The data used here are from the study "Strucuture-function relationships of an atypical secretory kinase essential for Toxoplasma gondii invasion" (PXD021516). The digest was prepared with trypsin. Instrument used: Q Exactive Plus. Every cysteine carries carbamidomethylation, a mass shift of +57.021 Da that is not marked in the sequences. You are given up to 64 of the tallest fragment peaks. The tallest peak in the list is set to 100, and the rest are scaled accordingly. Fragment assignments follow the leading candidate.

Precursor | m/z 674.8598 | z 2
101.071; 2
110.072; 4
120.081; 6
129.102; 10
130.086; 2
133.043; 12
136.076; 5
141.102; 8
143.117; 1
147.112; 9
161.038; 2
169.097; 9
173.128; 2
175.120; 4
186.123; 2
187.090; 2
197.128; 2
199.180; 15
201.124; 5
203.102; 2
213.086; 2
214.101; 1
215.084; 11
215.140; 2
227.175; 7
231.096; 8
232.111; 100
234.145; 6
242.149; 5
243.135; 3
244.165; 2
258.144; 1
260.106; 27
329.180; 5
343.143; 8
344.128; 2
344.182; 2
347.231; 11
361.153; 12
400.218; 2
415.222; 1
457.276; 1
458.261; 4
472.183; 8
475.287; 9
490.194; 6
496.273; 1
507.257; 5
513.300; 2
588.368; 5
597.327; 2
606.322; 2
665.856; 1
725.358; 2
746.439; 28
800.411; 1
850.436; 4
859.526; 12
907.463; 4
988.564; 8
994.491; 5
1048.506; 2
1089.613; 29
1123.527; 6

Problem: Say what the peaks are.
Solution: 147.112 -> y1 +K, 234.145 -> y2 +S, 347.231 -> y3 +L, 475.287 -> y4 +Q, 588.368 -> y5 +L, 746.439 -> y7 +AS, 859.526 -> y8 +I, 988.564 -> y9 +E, 1089.613 -> y10 +T, 260.106 -> b2 +CV, 361.153 -> b3 +T, 490.194 -> b4 +E, 129.102 -> y1-H2O, 130.086 -> y1-NH3, 457.276 -> y4-H2O, 458.261 -> y4-NH3, 343.143 -> b3-H2O, 472.183 -> b4-H2O, 133.043 -> a1, 232.111 -> a2, 665.856 -> p-H2O 2+, 173.128 -> int(VT-CO), 201.124 -> int(VT), 203.102 -> int(TE-CO), 213.086 -> int(TE-H2O), 215.140 -> int(EI-CO), 231.096 -> int(TE), 242.149 -> int(LQ), 243.135 -> int(EI), 329.180 -> int(SLQ), 344.182 -> int(TEI), 400.218 -> int(ASLQ), 101.071 -> immonium Q

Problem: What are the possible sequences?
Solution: {"CVTEIASLQLSK": "near certain"}

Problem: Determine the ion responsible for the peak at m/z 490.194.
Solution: The peak at m/z 490.194 comes from b4, that is, the first 4 residues (CVTE), charge 1+.

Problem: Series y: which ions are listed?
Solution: y1, y2, y3, y4, y5, y7, y8, y9 and y10.